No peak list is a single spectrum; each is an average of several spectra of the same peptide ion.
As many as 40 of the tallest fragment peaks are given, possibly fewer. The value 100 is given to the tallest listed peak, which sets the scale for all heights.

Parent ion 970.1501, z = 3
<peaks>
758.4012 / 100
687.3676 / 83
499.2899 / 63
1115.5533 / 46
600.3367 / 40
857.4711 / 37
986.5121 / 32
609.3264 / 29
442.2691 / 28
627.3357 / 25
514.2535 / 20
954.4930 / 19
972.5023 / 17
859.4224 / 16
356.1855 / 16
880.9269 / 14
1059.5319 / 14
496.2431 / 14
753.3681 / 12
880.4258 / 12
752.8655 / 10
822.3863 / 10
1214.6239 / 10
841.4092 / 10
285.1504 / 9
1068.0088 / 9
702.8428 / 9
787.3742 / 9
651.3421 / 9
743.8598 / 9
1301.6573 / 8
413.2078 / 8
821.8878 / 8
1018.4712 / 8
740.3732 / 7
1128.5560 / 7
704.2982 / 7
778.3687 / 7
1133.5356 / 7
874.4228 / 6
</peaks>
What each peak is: y4 (442.2691), y5 (499.2899), y6 (600.3367), y7 (687.3676), y9 (857.4711), y10 (986.5121), y11 (1115.5533), y12 (1214.6239), y13 (1301.6573), b4 (285.1504), b5 (356.1855), b6 (413.2078), b7 (514.2535), b8 (627.3357), b10 (859.4224), b11 (972.5023), b12 (1059.5319), b7-H2O (496.2431), b8-H2O (609.3264), b10-H2O (841.4092), b11-H2O (954.4930), b13-H2O (1128.5560)
Proposed sequence: AAAAAGTIMTLSSW(ox)ATSSVEEVASTGPGIR - 99%
Modifications: oxidation on W14
Theoretical neutral mass: 2907.4284 Da
Matched intensity: 69%
Protein: Glycolate oxidase 1 (GO1, A0A3L6E0R4)
Location: 96-125
Species: Zea mays

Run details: The sample derives from Zea mays. MS2 fragmentation method: CID.